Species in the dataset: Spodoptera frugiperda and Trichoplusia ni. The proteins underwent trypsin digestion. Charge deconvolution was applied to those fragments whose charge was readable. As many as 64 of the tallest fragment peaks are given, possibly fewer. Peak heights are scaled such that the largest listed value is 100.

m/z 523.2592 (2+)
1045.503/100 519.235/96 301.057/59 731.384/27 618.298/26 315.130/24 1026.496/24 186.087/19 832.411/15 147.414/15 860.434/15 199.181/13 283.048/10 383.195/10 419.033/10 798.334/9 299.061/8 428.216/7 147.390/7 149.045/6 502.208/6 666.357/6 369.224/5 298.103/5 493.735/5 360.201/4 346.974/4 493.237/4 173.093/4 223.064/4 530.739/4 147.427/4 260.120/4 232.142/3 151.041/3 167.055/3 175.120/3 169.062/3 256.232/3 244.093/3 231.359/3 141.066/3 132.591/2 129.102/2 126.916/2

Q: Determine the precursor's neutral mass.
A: Applying (m/z − 1.00728) × 2 yields 1044.504 Da.

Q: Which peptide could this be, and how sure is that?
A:
  ANELVPC[Carbamidomethyl]SR (prob. 99%)

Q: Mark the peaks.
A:
m/z 519.235: y4
m/z 731.384: y6
m/z 618.298: y5
m/z 315.130: b3
m/z 186.087: b2
m/z 860.434: y7
m/z 428.216: b4
m/z 502.208: y4-17
m/z 298.103: b3-17
m/z 260.120: y4(2+)
m/z 175.120: y1
m/z 169.062: b2-17

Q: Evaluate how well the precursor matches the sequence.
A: The calculated m/z is 523.2584, so the error is +1.5 ppm.

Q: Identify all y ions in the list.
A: y1, y4, y5, y6 and y7.